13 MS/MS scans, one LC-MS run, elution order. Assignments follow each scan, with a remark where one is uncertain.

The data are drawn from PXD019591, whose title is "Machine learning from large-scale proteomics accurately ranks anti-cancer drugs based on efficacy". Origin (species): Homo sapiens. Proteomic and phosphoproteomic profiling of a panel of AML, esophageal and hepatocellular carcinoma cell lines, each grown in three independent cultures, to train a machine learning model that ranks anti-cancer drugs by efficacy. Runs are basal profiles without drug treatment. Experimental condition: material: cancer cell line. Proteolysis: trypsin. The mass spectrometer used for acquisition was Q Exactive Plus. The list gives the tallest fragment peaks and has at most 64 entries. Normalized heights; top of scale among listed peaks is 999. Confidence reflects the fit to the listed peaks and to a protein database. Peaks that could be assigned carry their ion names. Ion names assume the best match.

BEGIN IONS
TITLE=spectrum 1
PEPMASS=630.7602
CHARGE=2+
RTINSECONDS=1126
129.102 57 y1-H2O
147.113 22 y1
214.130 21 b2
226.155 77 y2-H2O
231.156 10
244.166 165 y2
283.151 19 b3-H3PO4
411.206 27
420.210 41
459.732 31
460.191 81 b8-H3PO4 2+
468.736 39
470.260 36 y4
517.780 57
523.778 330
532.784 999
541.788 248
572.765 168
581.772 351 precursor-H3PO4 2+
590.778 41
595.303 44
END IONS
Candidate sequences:
#1 RGS[+79.9663]RSS[+79.9663]PEPK (0.55)
#2 RGS[+79.9663]RS[+79.9663]SPEPK (0.30)
#3 RGSRS[+79.9663]S[+79.9663]PEPK (0.10)

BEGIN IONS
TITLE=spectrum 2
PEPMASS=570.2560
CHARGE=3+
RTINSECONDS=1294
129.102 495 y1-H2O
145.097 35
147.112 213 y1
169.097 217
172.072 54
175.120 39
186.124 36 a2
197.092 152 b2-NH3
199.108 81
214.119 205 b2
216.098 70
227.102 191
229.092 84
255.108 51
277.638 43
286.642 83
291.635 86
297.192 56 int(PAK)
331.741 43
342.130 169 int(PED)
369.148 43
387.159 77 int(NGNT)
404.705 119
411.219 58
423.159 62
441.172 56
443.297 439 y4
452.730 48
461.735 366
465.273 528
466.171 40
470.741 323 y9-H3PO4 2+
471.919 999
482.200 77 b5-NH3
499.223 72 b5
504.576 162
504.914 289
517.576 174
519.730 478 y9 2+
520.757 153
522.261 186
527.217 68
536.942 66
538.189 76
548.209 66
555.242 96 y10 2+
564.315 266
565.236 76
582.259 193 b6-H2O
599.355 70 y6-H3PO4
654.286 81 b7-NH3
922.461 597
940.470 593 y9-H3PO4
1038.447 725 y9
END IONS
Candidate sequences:
#1 VNNGNTAPEDSS[+79.9663]PAKK (0.70)
#2 VNNGNTAPEDS[+79.9663]SPAKK (0.20)

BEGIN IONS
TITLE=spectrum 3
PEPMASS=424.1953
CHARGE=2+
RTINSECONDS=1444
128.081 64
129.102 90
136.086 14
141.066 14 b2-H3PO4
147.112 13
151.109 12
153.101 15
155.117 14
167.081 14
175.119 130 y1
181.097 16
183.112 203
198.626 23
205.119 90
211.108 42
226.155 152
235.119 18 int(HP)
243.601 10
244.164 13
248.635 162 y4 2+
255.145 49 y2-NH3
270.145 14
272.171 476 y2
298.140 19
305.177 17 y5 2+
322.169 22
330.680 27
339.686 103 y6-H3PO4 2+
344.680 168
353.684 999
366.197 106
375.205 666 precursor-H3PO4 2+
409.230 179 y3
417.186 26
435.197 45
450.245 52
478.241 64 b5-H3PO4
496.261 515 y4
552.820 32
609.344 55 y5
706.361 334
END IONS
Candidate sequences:
#1 AS[+79.9663]LSHPR (0.98)
Molecular formula: C32H55N12O13P
Monoisotopic mass: 846.3749 Da
Mass error: +1.3 ppm

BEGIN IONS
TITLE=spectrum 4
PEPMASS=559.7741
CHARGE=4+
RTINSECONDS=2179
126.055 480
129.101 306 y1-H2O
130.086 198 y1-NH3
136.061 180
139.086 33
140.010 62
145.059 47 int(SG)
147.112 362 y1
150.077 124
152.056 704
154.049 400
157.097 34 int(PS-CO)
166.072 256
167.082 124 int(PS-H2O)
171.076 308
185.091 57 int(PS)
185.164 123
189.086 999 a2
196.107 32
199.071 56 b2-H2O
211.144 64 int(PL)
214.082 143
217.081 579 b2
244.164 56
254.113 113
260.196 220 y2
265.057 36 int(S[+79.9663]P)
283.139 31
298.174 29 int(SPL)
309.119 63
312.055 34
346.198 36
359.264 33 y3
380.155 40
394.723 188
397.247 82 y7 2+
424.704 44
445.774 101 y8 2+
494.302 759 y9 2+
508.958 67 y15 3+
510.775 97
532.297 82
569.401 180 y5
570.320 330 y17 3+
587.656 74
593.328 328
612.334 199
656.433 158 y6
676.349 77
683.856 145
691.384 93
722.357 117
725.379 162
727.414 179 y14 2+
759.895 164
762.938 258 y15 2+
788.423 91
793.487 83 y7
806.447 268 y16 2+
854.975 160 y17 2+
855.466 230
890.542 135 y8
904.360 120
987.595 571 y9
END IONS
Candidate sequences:
#1 SESGS[+79.9663]PSAGGHSKPPHSPLVLK (0.80)
#2 SES[+79.9663]GSPSAGGHSKPPHSPLVLK (0.20)

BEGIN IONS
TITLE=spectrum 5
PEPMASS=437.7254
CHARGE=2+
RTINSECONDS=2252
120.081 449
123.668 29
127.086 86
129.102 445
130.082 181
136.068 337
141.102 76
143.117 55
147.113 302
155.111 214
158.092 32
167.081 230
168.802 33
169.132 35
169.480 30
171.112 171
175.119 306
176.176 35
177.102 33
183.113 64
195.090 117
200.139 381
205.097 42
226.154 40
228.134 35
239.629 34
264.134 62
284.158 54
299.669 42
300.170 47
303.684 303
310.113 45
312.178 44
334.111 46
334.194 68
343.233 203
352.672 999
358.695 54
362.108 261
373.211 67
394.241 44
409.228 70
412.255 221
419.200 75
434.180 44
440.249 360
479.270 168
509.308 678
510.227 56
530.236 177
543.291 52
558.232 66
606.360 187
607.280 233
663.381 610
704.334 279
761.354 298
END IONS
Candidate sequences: unassigned

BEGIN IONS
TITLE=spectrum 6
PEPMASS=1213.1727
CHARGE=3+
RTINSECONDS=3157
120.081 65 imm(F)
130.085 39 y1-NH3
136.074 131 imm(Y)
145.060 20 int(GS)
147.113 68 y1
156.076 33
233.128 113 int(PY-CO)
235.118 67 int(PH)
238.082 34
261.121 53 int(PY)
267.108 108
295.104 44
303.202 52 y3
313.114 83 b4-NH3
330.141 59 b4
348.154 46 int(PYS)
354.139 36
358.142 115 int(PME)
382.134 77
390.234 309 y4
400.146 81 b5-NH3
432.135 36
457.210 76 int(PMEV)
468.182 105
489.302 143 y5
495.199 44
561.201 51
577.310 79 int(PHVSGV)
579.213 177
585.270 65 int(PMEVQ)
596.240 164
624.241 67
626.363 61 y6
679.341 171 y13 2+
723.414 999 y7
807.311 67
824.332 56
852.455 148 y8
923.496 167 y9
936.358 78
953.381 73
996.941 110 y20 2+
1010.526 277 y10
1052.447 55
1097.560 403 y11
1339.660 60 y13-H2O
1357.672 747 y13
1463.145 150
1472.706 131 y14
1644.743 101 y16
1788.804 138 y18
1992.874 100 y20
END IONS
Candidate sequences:
#1 QGSGSS[+79.9663]QPMEVQEGYGFGSGDDPYSSAEPHVSGVK (0.80)
#2 anything else (0.20)

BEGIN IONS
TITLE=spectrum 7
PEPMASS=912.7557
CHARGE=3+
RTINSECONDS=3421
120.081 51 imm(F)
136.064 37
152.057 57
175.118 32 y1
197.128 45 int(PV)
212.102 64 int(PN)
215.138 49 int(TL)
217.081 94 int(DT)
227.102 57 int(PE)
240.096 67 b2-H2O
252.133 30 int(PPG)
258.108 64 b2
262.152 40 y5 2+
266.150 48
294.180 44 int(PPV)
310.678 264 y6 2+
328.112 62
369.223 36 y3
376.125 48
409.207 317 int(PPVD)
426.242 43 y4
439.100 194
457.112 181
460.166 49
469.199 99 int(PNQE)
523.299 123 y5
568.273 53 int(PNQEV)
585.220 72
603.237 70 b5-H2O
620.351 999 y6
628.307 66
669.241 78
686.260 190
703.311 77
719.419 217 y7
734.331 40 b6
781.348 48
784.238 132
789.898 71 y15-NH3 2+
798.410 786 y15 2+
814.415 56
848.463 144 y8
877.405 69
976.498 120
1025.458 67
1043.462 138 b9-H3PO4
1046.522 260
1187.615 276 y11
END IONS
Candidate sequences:
#1 EQFDTLT[+79.9663]PEPPVDPNQEVPPGPPR (0.85)
#2 anything else (0.15)
Molecular formula: C118H179N30O43P
Monoisotopic mass: 2735.2480 Da
Mass error: -1.0 ppm

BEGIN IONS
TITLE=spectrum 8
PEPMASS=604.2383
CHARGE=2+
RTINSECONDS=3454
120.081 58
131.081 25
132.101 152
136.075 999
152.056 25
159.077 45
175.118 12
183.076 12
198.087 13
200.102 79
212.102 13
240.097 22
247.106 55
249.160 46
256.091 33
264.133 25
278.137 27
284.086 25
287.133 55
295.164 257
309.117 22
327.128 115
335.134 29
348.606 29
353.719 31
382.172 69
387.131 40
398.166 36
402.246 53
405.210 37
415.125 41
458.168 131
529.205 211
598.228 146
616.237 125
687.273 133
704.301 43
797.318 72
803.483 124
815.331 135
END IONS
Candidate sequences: no peptide assigned

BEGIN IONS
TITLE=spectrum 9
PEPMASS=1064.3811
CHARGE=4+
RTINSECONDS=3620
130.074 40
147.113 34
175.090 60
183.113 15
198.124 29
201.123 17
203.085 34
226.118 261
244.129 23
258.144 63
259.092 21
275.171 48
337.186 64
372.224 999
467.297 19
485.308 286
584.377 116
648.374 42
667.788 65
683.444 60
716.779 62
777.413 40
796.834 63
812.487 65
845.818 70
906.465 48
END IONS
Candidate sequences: not identified

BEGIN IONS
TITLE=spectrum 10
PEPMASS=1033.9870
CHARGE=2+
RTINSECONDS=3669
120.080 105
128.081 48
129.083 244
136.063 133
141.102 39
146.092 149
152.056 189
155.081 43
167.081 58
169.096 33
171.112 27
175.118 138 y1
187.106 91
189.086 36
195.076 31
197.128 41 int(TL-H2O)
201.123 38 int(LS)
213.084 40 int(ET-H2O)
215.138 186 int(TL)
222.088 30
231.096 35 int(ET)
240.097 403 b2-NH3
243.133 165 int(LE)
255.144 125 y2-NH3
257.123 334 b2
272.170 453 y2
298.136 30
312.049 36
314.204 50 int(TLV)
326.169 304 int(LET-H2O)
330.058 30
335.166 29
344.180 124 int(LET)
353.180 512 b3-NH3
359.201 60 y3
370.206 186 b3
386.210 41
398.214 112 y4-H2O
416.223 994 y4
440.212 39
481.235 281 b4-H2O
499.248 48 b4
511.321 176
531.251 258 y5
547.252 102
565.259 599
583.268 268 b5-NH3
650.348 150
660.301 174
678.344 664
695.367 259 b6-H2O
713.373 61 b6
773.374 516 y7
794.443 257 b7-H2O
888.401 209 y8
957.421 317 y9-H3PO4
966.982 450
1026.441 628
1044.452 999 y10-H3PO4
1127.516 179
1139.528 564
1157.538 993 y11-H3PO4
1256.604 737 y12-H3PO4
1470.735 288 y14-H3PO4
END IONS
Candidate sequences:
#1 QQLETLVLSS[+79.9663]DLEDGSPR (0.85)
#2 QQLETLVLS[+79.9663]SDLEDGSPR (0.15)
Molecular formula: C83H140N23O36P
Monoisotopic mass: 2065.9569 Da
Mass error: +1.2 ppm

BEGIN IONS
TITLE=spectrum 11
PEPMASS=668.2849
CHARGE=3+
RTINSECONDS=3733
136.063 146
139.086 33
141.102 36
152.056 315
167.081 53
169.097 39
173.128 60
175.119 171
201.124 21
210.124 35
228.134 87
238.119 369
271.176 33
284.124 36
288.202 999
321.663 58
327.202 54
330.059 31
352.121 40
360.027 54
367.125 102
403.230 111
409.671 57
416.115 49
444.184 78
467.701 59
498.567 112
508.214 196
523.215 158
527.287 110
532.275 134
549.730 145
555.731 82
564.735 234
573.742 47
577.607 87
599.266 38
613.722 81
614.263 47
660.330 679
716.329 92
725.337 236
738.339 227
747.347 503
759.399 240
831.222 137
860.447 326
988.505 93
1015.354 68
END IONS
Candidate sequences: unidentified

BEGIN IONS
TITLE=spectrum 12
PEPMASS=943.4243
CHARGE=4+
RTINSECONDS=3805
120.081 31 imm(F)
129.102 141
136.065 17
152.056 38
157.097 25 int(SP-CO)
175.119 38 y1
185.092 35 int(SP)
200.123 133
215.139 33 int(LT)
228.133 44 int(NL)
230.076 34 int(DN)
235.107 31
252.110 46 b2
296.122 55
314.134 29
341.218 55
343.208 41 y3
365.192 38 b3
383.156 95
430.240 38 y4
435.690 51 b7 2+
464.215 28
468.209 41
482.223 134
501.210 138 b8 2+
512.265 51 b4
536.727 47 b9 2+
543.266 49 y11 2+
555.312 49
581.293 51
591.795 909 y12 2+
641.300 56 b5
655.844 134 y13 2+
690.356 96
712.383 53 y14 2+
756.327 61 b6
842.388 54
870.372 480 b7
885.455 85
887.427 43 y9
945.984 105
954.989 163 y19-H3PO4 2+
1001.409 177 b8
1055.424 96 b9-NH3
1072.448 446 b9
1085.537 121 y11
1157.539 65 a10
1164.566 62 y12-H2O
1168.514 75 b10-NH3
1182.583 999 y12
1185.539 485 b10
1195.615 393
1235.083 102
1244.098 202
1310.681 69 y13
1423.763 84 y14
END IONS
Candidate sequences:
#1 HNLFEDNMALPS[+79.9663]ESVSS[+79.9663]LTDLKPPTGSNQASPAR (0.25)
#2 HNLFEDNMALPSES[+79.9663]VSS[+79.9663]LTDLKPPTGSNQASPAR (0.25)
#3 HNLFEDNMALPS[+79.9663]ESVS[+79.9663]SLTDLKPPTGSNQASPAR (0.20)
#4 HNLFEDNMALPSES[+79.9663]VS[+79.9663]SLTDLKPPTGSNQASPAR (0.15)
#5 anything else (0.15)

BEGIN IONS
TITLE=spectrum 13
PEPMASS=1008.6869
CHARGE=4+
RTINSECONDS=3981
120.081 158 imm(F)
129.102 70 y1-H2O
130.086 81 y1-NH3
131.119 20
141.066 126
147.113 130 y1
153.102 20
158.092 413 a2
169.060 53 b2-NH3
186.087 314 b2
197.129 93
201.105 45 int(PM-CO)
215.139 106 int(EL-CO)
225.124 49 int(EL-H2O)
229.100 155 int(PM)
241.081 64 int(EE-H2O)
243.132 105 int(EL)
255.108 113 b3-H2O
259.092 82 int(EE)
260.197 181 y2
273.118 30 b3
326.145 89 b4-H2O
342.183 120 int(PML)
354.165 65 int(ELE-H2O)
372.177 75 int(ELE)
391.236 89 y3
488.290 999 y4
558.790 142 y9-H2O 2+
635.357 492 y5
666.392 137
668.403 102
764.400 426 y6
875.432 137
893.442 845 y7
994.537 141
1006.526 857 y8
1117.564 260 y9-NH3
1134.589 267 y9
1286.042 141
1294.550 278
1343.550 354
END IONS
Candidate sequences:
#1 NASAS[+79.9663]FQELEDKKELS[+79.9663]EESEDEELQLEEFPMLK (0.20)
#2 NAS[+79.9663]ASFQELEDKKELS[+79.9663]EESEDEELQLEEFPMLK (0.15)
#3 NASAS[+79.9663]FQELEDKKELSEES[+79.9663]EDEELQLEEFPMLK (0.15)
#4 NAS[+79.9663]AS[+79.9663]FQELEDKKELSEESEDEELQLEEFPMLK (0.15)
#5 anything else (0.35)